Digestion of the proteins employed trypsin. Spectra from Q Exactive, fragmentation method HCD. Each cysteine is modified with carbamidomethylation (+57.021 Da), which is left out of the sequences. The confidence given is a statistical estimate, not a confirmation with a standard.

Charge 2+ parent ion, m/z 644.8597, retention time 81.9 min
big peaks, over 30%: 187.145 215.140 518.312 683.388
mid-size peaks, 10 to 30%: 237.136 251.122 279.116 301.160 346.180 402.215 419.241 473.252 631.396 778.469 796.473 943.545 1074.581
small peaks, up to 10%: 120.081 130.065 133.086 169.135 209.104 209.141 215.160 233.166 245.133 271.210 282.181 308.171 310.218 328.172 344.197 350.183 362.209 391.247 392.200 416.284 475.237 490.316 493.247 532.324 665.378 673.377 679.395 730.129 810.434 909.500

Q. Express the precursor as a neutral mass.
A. Take the m/z, subtract 1.00728, multiply what remains by 2, and you get 1287.705 Da.

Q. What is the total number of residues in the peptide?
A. Residues: 11.

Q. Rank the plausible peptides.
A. TLMFLPLAHVF (prob. 0.99)

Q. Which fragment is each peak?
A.
- y(3)+ +HVF, 402.215
- y(4)+ +A, 473.252
- y(6)+ +PL, 683.388
- y(7)+ +L, 796.473
- y(8)+ +F, 943.545
- y(9)+ +M, 1074.581
- b(2)+ +TL, 215.140
- b(3)+ +M, 346.180
- b(4)+ +F, 493.247
- b(3)-H2O+, 328.172
- b(4)-H2O+, 475.237
- a(2)+, 187.145
- internal-AH, 209.104
- internal-HV-CO, 209.141
- internal-HV, 237.136
- internal-LM, 245.133
- internal-MF-CO, 251.122
- internal-MF, 279.116
- internal-PLA, 282.181
- internal-AHV, 308.171
- internal-LMF, 392.200
- internal-PLAH, 419.241
- internal-PLAHV, 518.312
- Imm-F, 120.081

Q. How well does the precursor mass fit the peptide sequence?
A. Calculation gives m/z 644.8598, hence an error of -0.1 ppm.

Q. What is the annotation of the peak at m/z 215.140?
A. That peak, m/z 215.140, is b(2)+: the first 2 residues (TL), charge 1+.

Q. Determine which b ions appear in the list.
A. b2, b3 and b4.